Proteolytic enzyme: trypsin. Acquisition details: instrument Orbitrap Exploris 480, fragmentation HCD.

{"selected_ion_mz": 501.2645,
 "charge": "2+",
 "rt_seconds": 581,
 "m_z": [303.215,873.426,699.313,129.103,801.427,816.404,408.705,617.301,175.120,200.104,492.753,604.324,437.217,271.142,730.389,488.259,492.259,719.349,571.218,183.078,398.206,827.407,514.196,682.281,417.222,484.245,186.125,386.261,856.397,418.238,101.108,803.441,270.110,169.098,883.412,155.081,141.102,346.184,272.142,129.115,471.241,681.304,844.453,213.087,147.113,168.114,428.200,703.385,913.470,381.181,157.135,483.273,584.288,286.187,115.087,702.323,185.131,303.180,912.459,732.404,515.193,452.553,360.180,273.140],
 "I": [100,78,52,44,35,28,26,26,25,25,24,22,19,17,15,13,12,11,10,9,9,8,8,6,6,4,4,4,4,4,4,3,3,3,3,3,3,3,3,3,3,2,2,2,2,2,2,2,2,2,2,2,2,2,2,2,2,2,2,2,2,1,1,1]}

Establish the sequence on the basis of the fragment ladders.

With a charge of 2+, the precursor at m/z 501.2645 amounts to 1000.514 Da as a neutral molecule.

Here is the y series, read from the C-terminus and starting from water plus a proton (19.018):
y1 175.120: +156.102 = R
y2 303.215: +128.095 = K
y4 604.324: +301.109 = a gap that may be D + W (this step gives no order)
y5 719.349: +115.025 = D
y6 816.404: +97.055 = P
y7 873.426: +57.022 = G
Step from the final y ion to the whole peptide (MH+): 128.10 = K

Series: b; read from: N-terminus; start: a proton (1.007):
b2 186.125: +185.118 = a gap that may be G + K (this step gives no order)
b4 398.206: +212.081 = a gap that may be D + P (this step gives no order)
b5 584.288: +186.082 = W
b6 699.313: +115.025 = D
b7 827.407: +128.094 = K
From the last b ion to the whole peptide (MH+ - H2O): 156.10 = R

Calculated mass 1000.509 Da; matched peptide KGPDWDKR.

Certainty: confident
Identified fragments: a1 (101.108), immonium R (129.115), GP internal (155.081), b2-18 (168.114), b2-17 (169.098), y1 (175.120), b2 (186.125), PD internal (213.087), GPD internal (270.110), y2-17 (286.187), y2 (303.215), y5^2 (360.180), b4-17 (381.181), b4 (398.206), y6^2 (408.705), y7^2 (437.217), parent-18^2 (492.259), parent-17^2 (492.753), PDWD internal (514.196), b5 (584.288), y4 (604.324), b6-18 (681.304), b6-17 (682.281), b6 (699.313), y5-17 (702.323), y5 (719.349), y6 (816.404), b7 (827.407), y7-17 (856.397), y7 (873.426)